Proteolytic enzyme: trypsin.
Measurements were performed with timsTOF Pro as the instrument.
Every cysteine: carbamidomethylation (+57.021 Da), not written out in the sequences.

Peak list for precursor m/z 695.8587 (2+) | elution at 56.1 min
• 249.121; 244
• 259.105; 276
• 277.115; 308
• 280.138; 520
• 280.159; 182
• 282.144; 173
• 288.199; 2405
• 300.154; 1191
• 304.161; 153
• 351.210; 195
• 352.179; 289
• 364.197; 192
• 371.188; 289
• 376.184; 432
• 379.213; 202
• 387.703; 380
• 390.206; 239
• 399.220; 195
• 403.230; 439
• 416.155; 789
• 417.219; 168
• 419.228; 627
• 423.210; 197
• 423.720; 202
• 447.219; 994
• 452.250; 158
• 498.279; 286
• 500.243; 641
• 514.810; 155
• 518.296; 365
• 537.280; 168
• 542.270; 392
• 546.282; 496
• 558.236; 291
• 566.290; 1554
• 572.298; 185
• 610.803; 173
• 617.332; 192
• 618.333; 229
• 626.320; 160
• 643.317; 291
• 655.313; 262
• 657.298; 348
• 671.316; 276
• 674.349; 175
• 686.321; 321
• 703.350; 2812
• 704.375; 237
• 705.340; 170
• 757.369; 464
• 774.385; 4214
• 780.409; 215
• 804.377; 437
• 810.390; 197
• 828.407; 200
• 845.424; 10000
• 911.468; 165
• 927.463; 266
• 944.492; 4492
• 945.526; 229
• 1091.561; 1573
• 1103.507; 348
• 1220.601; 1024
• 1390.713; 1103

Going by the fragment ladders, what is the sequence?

The precursor sits at m/z 695.8587 with charge 2+, so the neutral mass is 1389.703 Da.

We read the y series from the C-terminus, starting from water plus a proton (19.018):
y2 288.199: +269.181 = perhaps L/I + R (order unknown)
y3 403.230: +115.031 = D
y4 566.290: +163.060 = Y
y5 703.350: +137.060 = H
y6 774.385: +71.035 = A
y7 845.424: +71.039 = A
y8 944.492: +99.068 = V
y9 1091.561: +147.069 = F
y10 1220.601: +129.040 = E
From the last y ion up to MH+: 170.11 = perhaps A + V, or G + L/I (order unknown)

Beginning at a proton (1.007), read the b ions from the N-terminus:
b(n) 300.154: +299.147 = perhaps L/I + W (order unknown)
b(n) 447.219: +147.065 = F
b(n) 546.282: +99.063 = V
b(n) 617.332: +71.050 = A
b(n) 1103.507: +486.175 = a gap, not read here
Step from the last b ion to MH+ less water: 269.19 = perhaps L/I + R (order unknown)

So far the sequence reads <gap 170.11>EFVAAHYD<gap 269.181>, with masses in place of the unread parts.

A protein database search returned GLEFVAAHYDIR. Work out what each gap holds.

GL accounts for the 170.11 gap (calc. 170.106).
IR accounts for the 269.181 gap (calc. 269.185).
Peptide mass: 1389.704 Da (calculated).

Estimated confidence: firm, 99%
Annotated peaks: 845.424 is y7; 944.492 is y8; 774.385 is y6; 703.350 is y5; 288.199 is y2; 1091.561 is y9; 566.290 is y4; 300.154 is b3; 1390.713 is precursor; 1220.601 is y10; 447.219 is b4; 416.155 is int. HYD; 419.228 is a4; 280.138 is int. AAH; 546.282 is b5; 757.369 is y6-NH3; 403.230 is y3; 376.184 is int. EFV; 387.703 is y6^2; 518.296 is a5; 1103.507 is b10; 686.321 is y5-NH3; 277.115 is int. EF; 259.105 is int. EF-H2O; 927.463 is y8-NH3; 249.121 is int. EF-CO; 828.407 is y7-NH3; 423.210 is y7^2; 617.332 is b6; 282.144 is b3-H2O; 610.803 is y10^2; 537.280 is y9-H2O^2